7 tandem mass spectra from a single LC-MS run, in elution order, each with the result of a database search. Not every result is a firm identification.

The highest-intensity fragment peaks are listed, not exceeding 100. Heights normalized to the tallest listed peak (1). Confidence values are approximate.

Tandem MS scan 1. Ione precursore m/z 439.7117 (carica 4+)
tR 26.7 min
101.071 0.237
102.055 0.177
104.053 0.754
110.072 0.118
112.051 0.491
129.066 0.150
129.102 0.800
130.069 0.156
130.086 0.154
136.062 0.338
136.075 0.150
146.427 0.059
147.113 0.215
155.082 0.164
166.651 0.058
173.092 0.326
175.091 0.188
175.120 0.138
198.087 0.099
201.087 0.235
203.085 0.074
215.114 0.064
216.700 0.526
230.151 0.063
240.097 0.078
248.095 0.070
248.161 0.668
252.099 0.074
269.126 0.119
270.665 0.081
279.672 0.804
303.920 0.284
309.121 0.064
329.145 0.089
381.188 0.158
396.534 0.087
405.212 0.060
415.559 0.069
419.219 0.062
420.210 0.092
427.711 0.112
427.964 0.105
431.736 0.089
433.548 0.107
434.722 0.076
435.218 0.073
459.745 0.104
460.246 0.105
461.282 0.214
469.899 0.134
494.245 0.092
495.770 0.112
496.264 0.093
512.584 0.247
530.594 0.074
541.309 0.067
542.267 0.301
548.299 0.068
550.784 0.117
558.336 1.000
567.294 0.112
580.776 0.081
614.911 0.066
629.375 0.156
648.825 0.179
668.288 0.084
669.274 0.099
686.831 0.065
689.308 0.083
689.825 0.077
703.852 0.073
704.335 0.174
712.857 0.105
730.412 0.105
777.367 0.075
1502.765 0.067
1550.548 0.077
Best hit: MAEQYKEQAEKGN[Deamidated]TK
Estimated confidence: near certain, 98%
Close rivals: none found
Modified residues: deamidation on N13
Fragment annotation:
  129.102 y1-H2O+
  104.053 Imm-M
  248.161 y2+
  173.092 y3-H2O++
  542.267 y14+++
  101.071 Imm-Q
  147.113 y1+
  175.091 a2+
  648.825 y11++
  102.055 Imm-E
  704.335 y12-NH3++
  130.086 y1-NH3+
  136.075 Imm-Y
  567.294 y10++
  712.857 y12++
  420.210 y4+
  494.245 y9-H2O++
  329.145 internal-AEQ
  777.367 y13++
  203.085 b2+
  703.852 y12-H2O++
  548.299 y5+
  230.151 y2-H2O+

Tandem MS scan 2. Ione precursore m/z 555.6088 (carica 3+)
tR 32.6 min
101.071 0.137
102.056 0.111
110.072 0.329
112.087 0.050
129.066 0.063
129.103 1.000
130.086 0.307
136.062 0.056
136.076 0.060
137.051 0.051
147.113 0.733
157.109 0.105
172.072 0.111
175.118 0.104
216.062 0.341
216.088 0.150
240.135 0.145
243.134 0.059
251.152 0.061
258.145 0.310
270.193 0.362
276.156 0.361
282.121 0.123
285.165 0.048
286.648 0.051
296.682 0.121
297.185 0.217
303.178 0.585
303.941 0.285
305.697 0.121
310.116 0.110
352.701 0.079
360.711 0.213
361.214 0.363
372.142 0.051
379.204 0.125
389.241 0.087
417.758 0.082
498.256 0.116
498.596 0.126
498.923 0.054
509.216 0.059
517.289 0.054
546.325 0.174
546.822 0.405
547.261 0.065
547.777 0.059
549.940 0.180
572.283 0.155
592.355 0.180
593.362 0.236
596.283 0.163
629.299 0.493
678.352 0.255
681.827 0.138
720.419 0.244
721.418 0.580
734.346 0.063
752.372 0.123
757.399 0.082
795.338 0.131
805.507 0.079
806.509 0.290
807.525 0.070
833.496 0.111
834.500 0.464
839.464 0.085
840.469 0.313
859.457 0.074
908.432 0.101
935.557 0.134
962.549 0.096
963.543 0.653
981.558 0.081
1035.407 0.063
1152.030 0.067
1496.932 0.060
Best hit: N[Deamidated]GHGAASAAGLKGPGDQR
Estimated confidence: very likely, 85%
Close rivals: none found
Modified residues: deamidation on N1
Fragment annotation:
  303.178 y2+
  629.299 y6+
  110.072 Imm-H
  678.352 y15++
  549.940 precursor-NH3+++
  572.283 y5+
  681.827 b16++
  101.071 Imm-Q
  795.338 b10+
  379.204 y7++
  282.121 a3+
  310.116 b3+
  157.109 y1-H2O+
  175.118 y1+
  908.432 b11+
  757.399 y7+
  509.216 b6+
  286.648 y5++
  112.087 Imm-R-NH3

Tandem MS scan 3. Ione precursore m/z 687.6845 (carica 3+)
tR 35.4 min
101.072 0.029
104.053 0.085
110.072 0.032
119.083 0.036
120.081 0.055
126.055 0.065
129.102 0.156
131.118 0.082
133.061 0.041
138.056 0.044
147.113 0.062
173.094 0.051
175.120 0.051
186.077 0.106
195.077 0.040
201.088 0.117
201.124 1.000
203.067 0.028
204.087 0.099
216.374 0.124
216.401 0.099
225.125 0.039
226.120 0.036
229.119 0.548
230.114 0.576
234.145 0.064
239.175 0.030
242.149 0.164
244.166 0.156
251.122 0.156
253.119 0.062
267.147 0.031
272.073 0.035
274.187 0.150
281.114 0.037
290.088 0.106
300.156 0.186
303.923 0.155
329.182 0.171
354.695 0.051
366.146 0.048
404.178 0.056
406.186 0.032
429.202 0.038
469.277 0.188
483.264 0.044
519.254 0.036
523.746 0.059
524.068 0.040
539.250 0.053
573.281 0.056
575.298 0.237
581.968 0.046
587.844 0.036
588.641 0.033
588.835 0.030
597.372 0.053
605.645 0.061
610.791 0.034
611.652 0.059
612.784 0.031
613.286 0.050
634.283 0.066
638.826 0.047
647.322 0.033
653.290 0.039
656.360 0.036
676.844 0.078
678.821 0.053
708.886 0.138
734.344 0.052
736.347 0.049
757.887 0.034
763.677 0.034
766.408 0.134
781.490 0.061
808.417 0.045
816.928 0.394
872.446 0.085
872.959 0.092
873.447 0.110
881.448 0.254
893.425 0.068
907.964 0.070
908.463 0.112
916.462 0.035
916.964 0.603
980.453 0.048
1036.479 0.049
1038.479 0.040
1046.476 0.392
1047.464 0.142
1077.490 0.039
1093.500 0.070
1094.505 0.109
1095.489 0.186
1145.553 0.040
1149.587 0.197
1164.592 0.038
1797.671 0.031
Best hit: DLAETN[Deamidated]NQHQQALKPQPK
Estimated confidence: very likely, 90%
Close rivals: DLAETNN[Deamidated]QHQQALKPQPK (long shot, 5%)
Modified residues: deamidation on N6
Fragment annotation (best match):
  201.124 a2+
  916.964 y16++
  229.119 b2+
  816.928 y14++
  881.448 y15++
  469.277 y4+
  300.156 b3+
  129.102 y1-H2O+
  244.166 y2+
  708.886 y12++
  766.408 y13++
  908.463 y16-NH3++
  872.446 y15-H2O++
  907.964 y16-H2O++
  147.113 y1+
  781.490 y7+
  611.652 y16+++
  597.372 y5+
  808.417 y14-NH3++
  429.202 b4+
  587.844 y10++
  757.887 y13-NH3++
  110.072 Imm-H
  101.072 Imm-Q

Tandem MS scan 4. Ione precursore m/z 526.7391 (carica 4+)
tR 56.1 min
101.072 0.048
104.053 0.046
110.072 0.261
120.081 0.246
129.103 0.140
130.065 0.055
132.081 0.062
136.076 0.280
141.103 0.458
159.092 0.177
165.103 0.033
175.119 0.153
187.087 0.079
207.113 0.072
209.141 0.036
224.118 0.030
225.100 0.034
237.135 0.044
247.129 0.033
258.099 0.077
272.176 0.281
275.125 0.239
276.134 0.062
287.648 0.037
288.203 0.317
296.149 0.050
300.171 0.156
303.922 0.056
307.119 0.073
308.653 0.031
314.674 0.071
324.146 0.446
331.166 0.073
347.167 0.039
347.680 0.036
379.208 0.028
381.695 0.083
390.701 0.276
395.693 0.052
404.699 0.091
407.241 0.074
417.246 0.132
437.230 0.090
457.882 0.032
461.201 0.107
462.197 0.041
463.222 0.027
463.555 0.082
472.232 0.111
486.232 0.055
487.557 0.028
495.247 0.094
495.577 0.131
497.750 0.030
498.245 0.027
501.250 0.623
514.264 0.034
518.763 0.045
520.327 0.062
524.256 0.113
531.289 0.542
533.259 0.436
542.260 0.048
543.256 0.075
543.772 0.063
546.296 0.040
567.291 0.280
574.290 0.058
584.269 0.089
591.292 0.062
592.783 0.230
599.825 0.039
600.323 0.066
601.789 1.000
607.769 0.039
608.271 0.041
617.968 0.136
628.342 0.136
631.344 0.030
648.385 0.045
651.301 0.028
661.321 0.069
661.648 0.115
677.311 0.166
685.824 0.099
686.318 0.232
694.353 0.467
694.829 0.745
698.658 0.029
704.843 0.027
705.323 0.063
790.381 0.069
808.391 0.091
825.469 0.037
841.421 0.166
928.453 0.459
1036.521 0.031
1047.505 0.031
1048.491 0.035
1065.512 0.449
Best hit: SMAPYPFSHNPDMNPELR picked at isotope +1
Estimated confidence: long shot, 25%
Close rivals: SMAPYPFSHN[Deamidated]PDMNPELR (long shot, 10%)
Fragment annotation (best match):
  288.203 y2+
  136.076 Imm-Y
  110.072 Imm-H
  120.081 Imm-F
  175.119 y1+
  628.342 y5+
  417.246 y3+
  543.256 y9++
  314.674 y5++
  486.232 y8++
  104.053 Imm-M

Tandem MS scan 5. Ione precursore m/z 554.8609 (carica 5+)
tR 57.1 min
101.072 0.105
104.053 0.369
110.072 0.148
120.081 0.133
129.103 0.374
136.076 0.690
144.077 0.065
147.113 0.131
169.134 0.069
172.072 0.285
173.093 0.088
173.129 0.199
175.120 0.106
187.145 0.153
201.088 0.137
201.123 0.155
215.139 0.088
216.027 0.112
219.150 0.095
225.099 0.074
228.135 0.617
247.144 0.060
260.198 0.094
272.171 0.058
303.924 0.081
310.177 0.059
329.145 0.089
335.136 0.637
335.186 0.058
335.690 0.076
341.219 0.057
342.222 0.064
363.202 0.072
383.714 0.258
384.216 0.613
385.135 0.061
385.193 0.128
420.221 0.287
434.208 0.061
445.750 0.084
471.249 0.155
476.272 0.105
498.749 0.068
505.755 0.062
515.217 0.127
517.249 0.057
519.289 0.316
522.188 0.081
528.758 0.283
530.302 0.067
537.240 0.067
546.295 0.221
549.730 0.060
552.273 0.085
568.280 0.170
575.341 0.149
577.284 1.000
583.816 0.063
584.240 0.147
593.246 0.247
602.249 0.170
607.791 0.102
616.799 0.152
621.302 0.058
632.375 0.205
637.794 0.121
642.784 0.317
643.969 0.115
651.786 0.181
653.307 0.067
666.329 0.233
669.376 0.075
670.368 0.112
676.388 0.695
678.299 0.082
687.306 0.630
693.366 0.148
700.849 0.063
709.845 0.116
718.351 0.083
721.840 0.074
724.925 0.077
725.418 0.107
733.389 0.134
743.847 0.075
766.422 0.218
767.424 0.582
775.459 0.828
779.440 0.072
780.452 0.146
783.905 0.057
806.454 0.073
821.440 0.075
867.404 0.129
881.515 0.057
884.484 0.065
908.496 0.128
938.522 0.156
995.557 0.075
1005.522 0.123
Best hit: TMHGHDHNVSSVAIMPN[Deamidated]GDHIVSASR
Estimated confidence: very likely, 95%
Close rivals: none found
Modified residues: deamidation on N17
Fragment annotation:
  577.284 y11++
  687.306 b13++
  104.053 Imm-M
  642.784 b12-H2O++
  519.289 y5+
  420.221 y4+
  528.758 y10++
  593.246 b11-H2O++
  632.375 y6+
  651.786 b12++
  568.280 y11-H2O++
  602.249 b11++
  471.249 y9++
  110.072 Imm-H
  385.193 y11+++
  515.217 b9++
  175.120 y1+
  552.273 y16+++
  678.299 b13-H2O++
  743.847 b14++
  385.135 internal-PN[Deamidated]GD
  549.730 b10-H2O++

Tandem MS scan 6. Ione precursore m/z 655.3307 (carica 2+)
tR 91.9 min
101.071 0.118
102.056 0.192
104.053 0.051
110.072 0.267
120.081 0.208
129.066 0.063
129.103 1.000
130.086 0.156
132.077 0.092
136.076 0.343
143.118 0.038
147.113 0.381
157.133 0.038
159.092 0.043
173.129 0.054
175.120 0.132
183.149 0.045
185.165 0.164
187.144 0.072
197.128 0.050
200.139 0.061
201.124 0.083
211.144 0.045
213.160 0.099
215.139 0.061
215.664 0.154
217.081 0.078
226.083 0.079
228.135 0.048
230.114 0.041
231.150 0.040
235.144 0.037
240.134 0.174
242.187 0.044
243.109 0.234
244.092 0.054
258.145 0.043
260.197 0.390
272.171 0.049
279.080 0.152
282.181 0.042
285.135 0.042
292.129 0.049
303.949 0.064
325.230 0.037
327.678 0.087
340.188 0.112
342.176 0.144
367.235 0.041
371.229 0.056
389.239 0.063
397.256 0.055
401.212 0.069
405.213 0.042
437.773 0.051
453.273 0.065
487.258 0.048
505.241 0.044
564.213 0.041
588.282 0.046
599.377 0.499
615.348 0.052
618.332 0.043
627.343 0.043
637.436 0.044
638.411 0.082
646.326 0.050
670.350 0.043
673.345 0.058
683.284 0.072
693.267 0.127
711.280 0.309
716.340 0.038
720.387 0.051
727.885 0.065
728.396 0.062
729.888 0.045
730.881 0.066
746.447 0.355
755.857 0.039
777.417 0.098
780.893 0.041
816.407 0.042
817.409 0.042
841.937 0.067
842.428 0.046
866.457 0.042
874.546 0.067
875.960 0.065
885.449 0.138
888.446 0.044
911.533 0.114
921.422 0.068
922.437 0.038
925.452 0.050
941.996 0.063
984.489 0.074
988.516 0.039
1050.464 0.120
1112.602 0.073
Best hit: C[Pyro-carbamidomethyl]YEKFPLELK
Estimated confidence: likely, 70%
Close rivals: none found
Fragment annotation:
  129.103 y1-H2O+
  599.377 y5+
  260.197 y2+
  147.113 y1+
  746.447 y6+
  136.076 Imm-Y
  711.280 b5+
  120.081 Imm-F
  102.056 Imm-E
  130.086 y1-NH3+
  279.080 a2+
  693.267 b5-H2O+
  1050.464 b8+
  340.188 internal-PLE
  683.284 a5+
  921.422 b7+
  874.546 y7+
  453.273 internal-PLEL
  389.239 y3+
  371.229 y3-H2O+
  437.773 y7++
  646.326 precursor-H2O++
  487.258 internal-FPLE
  242.187 y2-H2O+
  405.213 internal-EKF
  564.213 b4+

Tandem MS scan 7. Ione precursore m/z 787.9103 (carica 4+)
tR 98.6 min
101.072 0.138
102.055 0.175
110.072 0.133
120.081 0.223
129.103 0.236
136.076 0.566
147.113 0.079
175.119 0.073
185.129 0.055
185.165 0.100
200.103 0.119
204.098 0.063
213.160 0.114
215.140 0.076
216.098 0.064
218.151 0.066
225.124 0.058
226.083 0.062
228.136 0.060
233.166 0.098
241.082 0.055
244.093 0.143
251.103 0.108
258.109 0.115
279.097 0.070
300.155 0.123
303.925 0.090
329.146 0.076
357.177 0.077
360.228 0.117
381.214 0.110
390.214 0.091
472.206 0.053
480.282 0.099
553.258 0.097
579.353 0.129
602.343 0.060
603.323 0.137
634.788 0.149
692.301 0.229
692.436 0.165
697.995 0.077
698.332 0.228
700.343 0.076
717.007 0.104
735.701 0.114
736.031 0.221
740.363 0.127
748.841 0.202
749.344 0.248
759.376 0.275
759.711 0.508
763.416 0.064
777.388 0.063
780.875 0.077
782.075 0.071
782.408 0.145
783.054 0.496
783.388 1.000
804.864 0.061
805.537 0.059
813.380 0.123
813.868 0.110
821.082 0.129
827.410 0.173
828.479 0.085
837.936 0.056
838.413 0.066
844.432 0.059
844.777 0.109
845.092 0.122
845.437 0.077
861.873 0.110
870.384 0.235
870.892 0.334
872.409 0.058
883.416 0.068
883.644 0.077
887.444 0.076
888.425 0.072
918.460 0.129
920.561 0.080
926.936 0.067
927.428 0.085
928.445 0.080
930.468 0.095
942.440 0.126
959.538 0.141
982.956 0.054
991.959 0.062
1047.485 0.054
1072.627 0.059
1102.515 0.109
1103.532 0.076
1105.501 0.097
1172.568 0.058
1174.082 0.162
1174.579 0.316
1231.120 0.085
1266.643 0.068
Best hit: KGDHYVLN[Deamidated]GNKFWITNGPDADILVVYAK
Estimated confidence: likely, 65%
Close rivals: KGDHYVLNGNKFWITN[Deamidated]GPDADILVVYAK (long shot, 15%)
Fragment annotation (best match):
  136.076 Imm-Y
  129.103 y1-H2O+
  120.081 Imm-F
  692.436 y6+
  110.072 Imm-H
  579.353 y5+
  381.214 y3+
  480.282 y4+
  920.561 y8+
  928.445 b8+
  147.113 y1+
  780.875 b13++
  700.343 b6+
  218.151 y2+
  602.343 y11++
  1172.568 b21++

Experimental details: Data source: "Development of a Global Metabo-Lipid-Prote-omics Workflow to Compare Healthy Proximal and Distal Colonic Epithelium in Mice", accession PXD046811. Taxon: Mus musculus. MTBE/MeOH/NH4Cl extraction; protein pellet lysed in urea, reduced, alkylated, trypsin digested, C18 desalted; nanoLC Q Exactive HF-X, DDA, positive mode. Sample details: genotype: wild type; health: healthy. enzyme=trypsin. Acquired on Q Exactive HF-X with HCD.